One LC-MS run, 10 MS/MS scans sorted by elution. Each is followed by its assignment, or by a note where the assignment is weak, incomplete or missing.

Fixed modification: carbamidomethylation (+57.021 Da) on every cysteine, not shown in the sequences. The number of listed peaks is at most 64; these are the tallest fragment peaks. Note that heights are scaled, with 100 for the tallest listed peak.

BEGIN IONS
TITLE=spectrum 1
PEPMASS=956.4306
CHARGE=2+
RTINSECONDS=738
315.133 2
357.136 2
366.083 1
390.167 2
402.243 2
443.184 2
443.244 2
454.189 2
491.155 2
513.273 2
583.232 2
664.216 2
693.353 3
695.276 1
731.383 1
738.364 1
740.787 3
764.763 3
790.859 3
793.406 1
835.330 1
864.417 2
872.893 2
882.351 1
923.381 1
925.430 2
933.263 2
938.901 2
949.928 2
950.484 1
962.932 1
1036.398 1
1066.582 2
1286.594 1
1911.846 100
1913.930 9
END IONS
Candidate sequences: {"DAAGQM[Oxidation]GPYEYSLAHTGK": 0.60}
Explained peaks: 1911.846 is precursor | 790.859 is y14-NH3++ | 513.273 is y5 | 315.133 is b4 | 443.184 is b5 | 1036.398 is b10

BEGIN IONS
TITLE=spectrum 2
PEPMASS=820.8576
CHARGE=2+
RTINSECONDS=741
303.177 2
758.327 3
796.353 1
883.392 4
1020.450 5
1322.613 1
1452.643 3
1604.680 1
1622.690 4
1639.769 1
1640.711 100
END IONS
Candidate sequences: {"GMMSTIHSYTNDQR": 0.90}
Molecular formula: C66H105N21O24S2
Explained intensity: 94%
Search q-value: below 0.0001
Residues the ladder does not order: G1-M2, M3-I6, Y9-D12, Q13-R14
Explained peaks: 1640.711 is precursor | 1020.450 is y8 | 883.392 is y7 | 758.327 is b7 | 1452.643 is y12 | 303.177 is y2 | 796.353 is y6

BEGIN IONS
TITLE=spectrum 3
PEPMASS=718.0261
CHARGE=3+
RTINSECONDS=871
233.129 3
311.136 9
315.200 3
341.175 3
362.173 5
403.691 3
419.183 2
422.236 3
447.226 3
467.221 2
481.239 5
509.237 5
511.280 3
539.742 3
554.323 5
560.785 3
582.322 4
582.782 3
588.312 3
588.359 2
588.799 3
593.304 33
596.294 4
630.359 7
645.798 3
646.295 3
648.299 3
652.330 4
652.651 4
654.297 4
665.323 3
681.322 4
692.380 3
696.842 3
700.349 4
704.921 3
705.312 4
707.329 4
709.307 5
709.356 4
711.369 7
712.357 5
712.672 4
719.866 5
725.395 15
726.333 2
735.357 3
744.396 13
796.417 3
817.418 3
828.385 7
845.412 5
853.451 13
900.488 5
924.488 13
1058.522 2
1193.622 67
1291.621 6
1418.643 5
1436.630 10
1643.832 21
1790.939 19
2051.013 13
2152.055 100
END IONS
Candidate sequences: {"TPYFGVDKEGGTGVNSSAPIR": 0.90}
Molecular formula: C94H146N26O32
Explained intensity: 35%
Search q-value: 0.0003
Residues the ladder does not order: P2-Y3, G5-V6, D7-T12, S16-R21
Explained peaks: 2152.055 is precursor | 1643.832 is y17 | 2051.013 is y20 | 744.396 is y7 | 630.359 is y6 | 362.173 is b3 | 900.488 is y9 | 509.237 is b4 | 712.357 is precursor-NH3+++ | 665.323 is b6 | 646.295 is b13-H2O++ | 422.236 is y8++

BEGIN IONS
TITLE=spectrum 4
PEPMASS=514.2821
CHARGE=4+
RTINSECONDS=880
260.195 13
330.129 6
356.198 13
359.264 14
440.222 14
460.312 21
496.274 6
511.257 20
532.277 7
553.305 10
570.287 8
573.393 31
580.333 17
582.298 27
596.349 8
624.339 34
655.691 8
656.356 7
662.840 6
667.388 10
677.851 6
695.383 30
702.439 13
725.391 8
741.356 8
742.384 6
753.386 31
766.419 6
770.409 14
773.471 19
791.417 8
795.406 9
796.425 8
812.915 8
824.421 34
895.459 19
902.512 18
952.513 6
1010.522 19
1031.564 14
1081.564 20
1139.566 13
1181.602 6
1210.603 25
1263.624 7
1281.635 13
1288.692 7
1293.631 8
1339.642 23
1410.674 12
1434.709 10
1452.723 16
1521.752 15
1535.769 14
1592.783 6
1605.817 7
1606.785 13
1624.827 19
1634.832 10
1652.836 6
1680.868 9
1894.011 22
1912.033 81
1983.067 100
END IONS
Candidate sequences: {"AAGRPELAEKEEAEITVLK": 0.99}
Molecular formula: C89H152N24O31
Explained intensity: 51%
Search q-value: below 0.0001
Residues the ladder does not order: G3-R4, P5-E6, L18-K19
Explained peaks: 1983.067 is y18 | 1912.033 is y17 | 573.393 is y5 | 695.383 is b7 | 582.298 is b6 | 1894.011 is y17-H2O | 460.312 is y4 | 773.471 is y7 | 895.459 is b9 | 902.512 is y8 | 580.333 is y10++ | 359.264 is y3 | 440.222 is internal GRPE | 1031.564 is y9 | 1281.635 is b12 | 260.195 is y2 | 356.198 is b4 | 702.439 is y6 | 667.388 is a7 | 741.356 is b14++ | 532.277 is b15+++ | 1263.624 is b12-H2O | 1288.692 is y11 | 330.129 is internal EEA | 766.419 is b8

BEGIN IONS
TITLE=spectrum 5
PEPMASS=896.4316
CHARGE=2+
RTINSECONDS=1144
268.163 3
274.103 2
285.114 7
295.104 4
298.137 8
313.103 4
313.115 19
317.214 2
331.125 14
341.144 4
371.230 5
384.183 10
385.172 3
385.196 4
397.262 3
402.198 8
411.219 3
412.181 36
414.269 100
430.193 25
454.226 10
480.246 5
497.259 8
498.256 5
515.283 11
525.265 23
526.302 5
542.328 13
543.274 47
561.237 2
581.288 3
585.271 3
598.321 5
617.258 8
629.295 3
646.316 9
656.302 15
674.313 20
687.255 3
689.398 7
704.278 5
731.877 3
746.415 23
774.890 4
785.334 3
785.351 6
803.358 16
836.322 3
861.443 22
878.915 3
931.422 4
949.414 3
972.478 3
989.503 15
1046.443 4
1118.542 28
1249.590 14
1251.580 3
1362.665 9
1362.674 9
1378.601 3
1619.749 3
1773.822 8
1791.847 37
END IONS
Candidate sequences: {"GDASVLMEQDGFQPLGK": 0.99}
Molecular formula: C77H122N20O27S
Explained intensity: 77%
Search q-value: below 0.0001
Residues the ladder does not order: G1-A3, L15-K17
Explained peaks: 414.269 is y4 | 543.274 is b6 | 1791.847 is precursor | 412.181 is b5-H2O | 1118.542 is y10 | 430.193 is b5 | 746.415 is y7 | 525.265 is b6-H2O | 861.443 is y8 | 674.313 is b7 | 313.115 is b4-H2O | 803.358 is b8 | 656.302 is b7-H2O | 989.503 is y9 | 331.125 is b4 | 1249.590 is y11 | 542.328 is y5 | 515.283 is a6 | 1362.674 is y12 | 402.198 is a5 | 689.398 is y6 | 785.351 is b8-H2O | 371.230 is internal ASVL | 774.890 is y14++ | 931.422 is b9 | 1046.443 is b10 | 972.478 is y9-NH3 | 268.163 is internal PLG | 1378.601 is b13 | 274.103 is internal DAS | 317.214 is y3

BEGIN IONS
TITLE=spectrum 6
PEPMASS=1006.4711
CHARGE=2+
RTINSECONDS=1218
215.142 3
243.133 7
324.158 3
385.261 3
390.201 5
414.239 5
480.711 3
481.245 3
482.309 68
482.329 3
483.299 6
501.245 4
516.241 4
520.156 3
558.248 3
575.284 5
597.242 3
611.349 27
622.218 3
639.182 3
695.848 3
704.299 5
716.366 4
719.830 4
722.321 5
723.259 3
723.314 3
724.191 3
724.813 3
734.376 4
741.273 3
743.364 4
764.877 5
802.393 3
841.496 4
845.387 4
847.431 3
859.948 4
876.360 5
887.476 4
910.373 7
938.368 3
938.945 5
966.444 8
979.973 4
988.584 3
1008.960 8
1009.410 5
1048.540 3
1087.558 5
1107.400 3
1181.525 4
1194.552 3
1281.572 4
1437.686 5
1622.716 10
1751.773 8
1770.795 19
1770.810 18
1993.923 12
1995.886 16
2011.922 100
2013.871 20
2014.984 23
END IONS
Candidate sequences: {"ELFGQM[Oxidation]GEGCYLEPPLR": 0.90}
Molecular formula: C88H134N22O28S2
Explained intensity: 48%
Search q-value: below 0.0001
Residues the ladder does not order: E1-L2, G4-Q5, G7-L12, P15-R17
Explained peaks: 2011.922 is precursor | 482.309 is y4 | 611.349 is y5 | 1622.716 is y14 | 1751.773 is y15-H2O | 243.133 is b2 | 575.284 is b5 | 704.299 is b6-H2O | 722.321 is b6 | 390.201 is b3 | 385.261 is y3 | 215.142 is a2 | 324.158 is internal EPP | 558.248 is b5-NH3

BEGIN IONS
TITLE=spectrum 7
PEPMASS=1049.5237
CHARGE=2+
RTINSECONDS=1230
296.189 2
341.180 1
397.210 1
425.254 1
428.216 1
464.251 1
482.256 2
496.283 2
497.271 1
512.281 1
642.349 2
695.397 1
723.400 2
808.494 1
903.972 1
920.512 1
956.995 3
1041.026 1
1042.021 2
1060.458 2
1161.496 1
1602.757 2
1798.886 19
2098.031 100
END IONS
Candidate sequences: {"ADIPVVQITTGTMCHLDAR": 0.90}
Molecular formula: C88H148N26O29S2
Explained intensity: 86%
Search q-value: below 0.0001
Residues the ladder does not order: A1-I3, V6-Q7, I8-T9, G11-R19
Explained peaks: 2098.031 is precursor | 1798.886 is y16 | 1602.757 is y14 | 723.400 is b7 | 496.283 is b5 | 1060.458 is y9 | 920.512 is b9-NH3 | 1041.026 is precursor-NH3++ | 397.210 is b4 | 1161.496 is y10

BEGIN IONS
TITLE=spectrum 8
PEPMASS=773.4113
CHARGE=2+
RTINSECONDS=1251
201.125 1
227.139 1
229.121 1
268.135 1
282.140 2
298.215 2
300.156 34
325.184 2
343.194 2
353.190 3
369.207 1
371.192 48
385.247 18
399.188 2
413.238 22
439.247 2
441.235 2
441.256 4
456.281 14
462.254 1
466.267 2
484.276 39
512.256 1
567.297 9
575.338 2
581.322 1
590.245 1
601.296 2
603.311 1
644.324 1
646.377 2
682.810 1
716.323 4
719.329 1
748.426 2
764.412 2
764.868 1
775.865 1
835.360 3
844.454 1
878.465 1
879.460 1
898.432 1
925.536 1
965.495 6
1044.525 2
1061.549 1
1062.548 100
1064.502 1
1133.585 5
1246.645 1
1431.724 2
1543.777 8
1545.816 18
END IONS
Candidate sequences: {"IADLAPSMTALDSIK": 0.99}
Molecular formula: C67H116N16O23S
Explained intensity: 78%
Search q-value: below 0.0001
Residues the ladder does not order: I1-D3, M8-T9, D12-K15
Explained peaks: 1062.548 is y10 | 371.192 is internal ADLA | 484.276 is b5 | 300.156 is b3 | 413.238 is b4 | 1545.816 is precursor | 456.281 is a5 | 567.297 is y11++ | 965.495 is y9 | 1133.585 is y11 | 764.412 is precursor-H2O++ | 646.377 is y6 | 575.338 is y5 | 466.267 is b5-H2O | 878.465 is y8 | 581.322 is b6 | 462.254 is y4

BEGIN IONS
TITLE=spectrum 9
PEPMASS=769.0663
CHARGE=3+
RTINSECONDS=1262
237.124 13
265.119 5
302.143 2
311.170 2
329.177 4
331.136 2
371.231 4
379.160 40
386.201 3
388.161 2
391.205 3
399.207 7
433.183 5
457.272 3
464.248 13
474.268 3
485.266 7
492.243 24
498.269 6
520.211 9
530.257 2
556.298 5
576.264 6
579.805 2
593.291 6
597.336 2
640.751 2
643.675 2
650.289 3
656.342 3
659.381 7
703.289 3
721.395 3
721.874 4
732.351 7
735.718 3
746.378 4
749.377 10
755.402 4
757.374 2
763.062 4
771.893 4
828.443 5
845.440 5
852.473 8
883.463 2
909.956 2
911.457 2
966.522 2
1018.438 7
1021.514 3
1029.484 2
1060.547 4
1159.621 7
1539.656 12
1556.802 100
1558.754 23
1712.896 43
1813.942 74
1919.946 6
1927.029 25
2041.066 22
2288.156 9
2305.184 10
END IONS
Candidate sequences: {"TYNITGVPAMVVVDADGKELGR": 0.90}
Molecular formula: C100H165N27O33S
Explained intensity: 72%
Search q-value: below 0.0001
Residues the ladder does not order: T1-Y2, P8-V11, V12-D14, A15-D16, G17-K18, E19-R22
Explained peaks: 1556.802 is y15 | 1813.942 is y18 | 1712.896 is y17 | 379.160 is b3 | 1927.029 is y19 | 492.243 is b4 | 2041.066 is y20 | 237.124 is a2 | 464.248 is a4 | 2305.184 is precursor | 749.377 is b7 | 732.351 is b7-NH3 | 659.381 is y6 | 399.207 is internal VPAM | 498.269 is internal PAMVV | 593.291 is b5 | 576.264 is b5-NH3 | 845.440 is y8 | 265.119 is b2 | 828.443 is y16++ | 763.062 is precursor-H2O+++ | 721.874 is y14-NH3++ | 474.268 is y4 | 386.201 is internal NITG | 757.374 is y7-NH3 | 579.805 is y11++

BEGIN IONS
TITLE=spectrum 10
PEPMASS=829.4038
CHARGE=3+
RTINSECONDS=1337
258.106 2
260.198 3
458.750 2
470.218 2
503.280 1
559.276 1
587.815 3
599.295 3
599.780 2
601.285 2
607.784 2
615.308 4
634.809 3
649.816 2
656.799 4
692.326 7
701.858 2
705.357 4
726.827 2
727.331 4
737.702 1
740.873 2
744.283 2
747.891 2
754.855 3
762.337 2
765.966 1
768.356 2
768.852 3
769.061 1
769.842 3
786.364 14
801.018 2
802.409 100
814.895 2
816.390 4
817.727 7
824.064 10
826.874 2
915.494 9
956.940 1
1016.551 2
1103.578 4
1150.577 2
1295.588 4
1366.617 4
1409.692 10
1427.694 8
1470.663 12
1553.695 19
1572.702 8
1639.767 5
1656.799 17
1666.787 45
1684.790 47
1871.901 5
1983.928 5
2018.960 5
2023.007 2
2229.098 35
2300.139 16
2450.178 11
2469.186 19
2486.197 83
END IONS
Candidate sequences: {"GEAPLFNSHMLDASTLPMAENLK": 0.99}
Molecular formula: C108H172N28O35S2
Explained intensity: 80%
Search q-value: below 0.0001
Residues the ladder does not order: G1-E2, P4-L5, N7-S8, H9-M10, E20-N21, L22-K23
Explained peaks: 802.409 is y7 | 2486.197 is precursor | 1684.790 is b16 | 1666.787 is b16-H2O | 2229.098 is y20 | 1553.695 is b15-H2O | 1656.799 is a16 | 2300.139 is y21 | 786.364 is b15++ | 1470.663 is b14 | 915.494 is y8 | 692.326 is b13++ | 1871.901 is y17 | 1983.928 is b19 | 2018.960 is y18 | 727.331 is b14-NH3++ | 1295.588 is b12-NH3 | 816.390 is b8 | 656.799 is b12++ | 615.308 is b6 | 705.357 is y6 | 1366.617 is b13-NH3 | 1103.578 is y10 | 260.198 is y2 | 587.815 is y11++ | 599.295 is b11++ | 258.106 is b3 | 726.827 is b14-H2O++ | 1016.551 is y9 | 1150.577 is y21++ | 701.858 is y13++ | 503.280 is y4 | 956.940 is b18++

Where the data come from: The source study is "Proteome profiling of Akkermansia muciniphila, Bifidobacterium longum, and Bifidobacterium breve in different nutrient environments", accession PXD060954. The sample was sourced from Akkermansia muciniphila ATCC BAA-835. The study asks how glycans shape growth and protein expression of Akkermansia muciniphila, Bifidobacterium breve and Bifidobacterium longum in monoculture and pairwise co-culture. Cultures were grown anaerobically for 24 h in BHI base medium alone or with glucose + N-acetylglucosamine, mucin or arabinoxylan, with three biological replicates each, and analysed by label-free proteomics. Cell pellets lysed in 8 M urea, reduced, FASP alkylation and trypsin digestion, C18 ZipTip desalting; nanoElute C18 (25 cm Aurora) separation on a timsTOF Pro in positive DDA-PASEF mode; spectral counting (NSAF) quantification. Recorded for this sample: strain: ATCC BAA-835; treatment: monoculture; medium: BHI base medium; material: cell pellet; time: 24 h. Protein cleavage by trypsin. Instrument = timsTOF Pro.